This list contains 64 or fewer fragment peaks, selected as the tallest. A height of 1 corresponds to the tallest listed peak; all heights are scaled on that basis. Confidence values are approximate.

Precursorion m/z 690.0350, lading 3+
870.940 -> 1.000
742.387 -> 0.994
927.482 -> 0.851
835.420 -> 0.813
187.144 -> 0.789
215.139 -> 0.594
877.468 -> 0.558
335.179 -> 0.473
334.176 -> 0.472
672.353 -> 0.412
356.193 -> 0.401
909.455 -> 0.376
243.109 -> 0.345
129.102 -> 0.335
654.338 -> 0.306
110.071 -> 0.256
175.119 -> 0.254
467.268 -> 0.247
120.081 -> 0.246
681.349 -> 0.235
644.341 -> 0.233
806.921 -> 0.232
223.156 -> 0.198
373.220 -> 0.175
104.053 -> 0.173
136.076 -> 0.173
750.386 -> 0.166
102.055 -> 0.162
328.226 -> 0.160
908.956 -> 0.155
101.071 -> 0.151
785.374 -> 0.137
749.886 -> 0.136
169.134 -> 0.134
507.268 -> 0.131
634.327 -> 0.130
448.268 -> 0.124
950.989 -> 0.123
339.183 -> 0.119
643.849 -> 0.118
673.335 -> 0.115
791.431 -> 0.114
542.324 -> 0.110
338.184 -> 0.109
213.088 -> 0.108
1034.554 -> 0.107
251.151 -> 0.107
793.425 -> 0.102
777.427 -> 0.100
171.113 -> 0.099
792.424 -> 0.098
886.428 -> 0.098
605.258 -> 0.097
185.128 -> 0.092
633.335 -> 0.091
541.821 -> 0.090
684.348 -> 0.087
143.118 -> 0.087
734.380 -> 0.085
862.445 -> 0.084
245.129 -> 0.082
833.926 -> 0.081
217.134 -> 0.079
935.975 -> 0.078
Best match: TLLAGEPVTVSFSYRNASR - highly likely
PTMs: none
Elemental formula: C91H146N26O29
Theoretical neutral mass: 2067.0749 Da
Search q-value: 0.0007
Protein match: Alpha-2-macroglobulin domain protein (Amuc_1565, B2ULJ9)
Annotation:
870.940 -> 1.000 <y16^2>
742.387 -> 0.994 <y13^2>
927.482 -> 0.851 <y17^2>
835.420 -> 0.813 <y15^2>
187.144 -> 0.789 <a2>
215.139 -> 0.594 <b2>
877.468 -> 0.558 <unassigned>
335.179 -> 0.473 <unassigned>
334.176 -> 0.472 <int(VSF)>
672.353 -> 0.412 <unassigned>
356.193 -> 0.401 <unassigned>
909.455 -> 0.376 <unassigned>
243.109 -> 0.345 <unassigned>
129.102 -> 0.335 <unassigned>
654.338 -> 0.306 <unassigned>
110.071 -> 0.256 <unassigned>
175.119 -> 0.254 <y1>
467.268 -> 0.247 <unassigned>
120.081 -> 0.246 <imm. F>
681.349 -> 0.235 <unassigned>
644.341 -> 0.233 <unassigned>
806.921 -> 0.232 <unassigned>
223.156 -> 0.198 <unassigned>
373.220 -> 0.175 <unassigned>
104.053 -> 0.173 <unassigned>
136.076 -> 0.173 <imm. Y>
750.386 -> 0.166 <unassigned>
102.055 -> 0.162 <imm. E>
328.226 -> 0.160 <b3>
908.956 -> 0.155 <unassigned>
101.071 -> 0.151 <unassigned>
785.374 -> 0.137 <unassigned>
749.886 -> 0.136 <unassigned>
169.134 -> 0.134 <unassigned>
507.268 -> 0.131 <unassigned>
634.327 -> 0.130 <unassigned>
448.268 -> 0.124 <unassigned>
950.989 -> 0.123 <unassigned>
339.183 -> 0.119 <unassigned>
643.849 -> 0.118 <unassigned>
673.335 -> 0.115 <unassigned>
791.431 -> 0.114 <unassigned>
542.324 -> 0.110 <unassigned>
338.184 -> 0.109 <unassigned>
213.088 -> 0.108 <unassigned>
1034.554 -> 0.107 <parent^2>
251.151 -> 0.107 <unassigned>
793.425 -> 0.102 <unassigned>
777.427 -> 0.100 <unassigned>
171.113 -> 0.099 <unassigned>
792.424 -> 0.098 <unassigned>
886.428 -> 0.098 <unassigned>
605.258 -> 0.097 <unassigned>
185.128 -> 0.092 <int(LA)>
633.335 -> 0.091 <unassigned>
541.821 -> 0.090 <unassigned>
684.348 -> 0.087 <unassigned>
143.118 -> 0.087 <unassigned>
734.380 -> 0.085 <unassigned>
862.445 -> 0.084 <unassigned>
245.129 -> 0.082 <unassigned>
833.926 -> 0.081 <unassigned>
217.134 -> 0.079 <unassigned>
935.975 -> 0.078 <unassigned>

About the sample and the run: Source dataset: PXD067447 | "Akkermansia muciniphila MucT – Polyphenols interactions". The specimen is from Akkermansia muciniphila ATCC BAA-835. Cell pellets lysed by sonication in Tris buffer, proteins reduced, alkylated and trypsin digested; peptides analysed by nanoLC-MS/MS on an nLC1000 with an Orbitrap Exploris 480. Sample conditions: strain: MucT (ATCC BAA-835); material: cells; medium: basal medium; treatment: vehicle control; time: 12 h. For digestion, trypsin was used. Tandem mass spectra were obtained on Orbitrap Exploris 480 by means of HCD fragmentation.